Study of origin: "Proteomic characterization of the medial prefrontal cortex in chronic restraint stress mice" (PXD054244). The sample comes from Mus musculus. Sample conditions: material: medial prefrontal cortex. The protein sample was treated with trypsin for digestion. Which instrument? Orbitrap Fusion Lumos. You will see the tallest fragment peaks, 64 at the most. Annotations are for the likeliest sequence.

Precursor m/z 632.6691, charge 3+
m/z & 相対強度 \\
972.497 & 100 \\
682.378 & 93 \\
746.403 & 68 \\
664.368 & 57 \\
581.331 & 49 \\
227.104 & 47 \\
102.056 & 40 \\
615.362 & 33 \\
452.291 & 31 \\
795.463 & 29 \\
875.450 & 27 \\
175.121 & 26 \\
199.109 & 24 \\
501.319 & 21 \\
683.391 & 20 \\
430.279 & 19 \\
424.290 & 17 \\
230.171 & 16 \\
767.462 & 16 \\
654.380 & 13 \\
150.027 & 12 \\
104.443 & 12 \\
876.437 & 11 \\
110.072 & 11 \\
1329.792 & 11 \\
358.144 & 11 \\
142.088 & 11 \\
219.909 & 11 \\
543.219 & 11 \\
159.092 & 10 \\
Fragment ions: 175.121 y1 +R, 430.279 y4 +LAA, 501.319 y5 +A, 615.362 y6 +N, 746.403 y7 +M, 875.450 y8 +E, 972.497 y9 +P, 452.291 b1 +[TMTpro]-F, 581.331 b2 +E, 682.378 b3 +T, 795.463 b4 +L, 664.368 b3-H2O, 424.290 a1, 654.380 a3, 199.109 EP-CO internal, 227.104 EP internal, 358.144 PEM internal, 102.056 Imm-E
Candidate: [TMTpro]-FETLEPEMNALAAR
Match confidence: 99%
Modifications: a TMTpro tag on the N-terminus; Elemental formula: C77[13C]7H135N19[15N]2O26S; Theoretical neutral mass: 1894.9783 Da; Precursor mass error: +3.8 ppm; Explained intensity: 82%; Bond coverage: 11 of 13; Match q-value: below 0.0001; Source protein: Spectrin beta chain (Sptbn2, Q68FG2); Protein's organism: Mus musculus; Order not shown by the fragments: L11-A13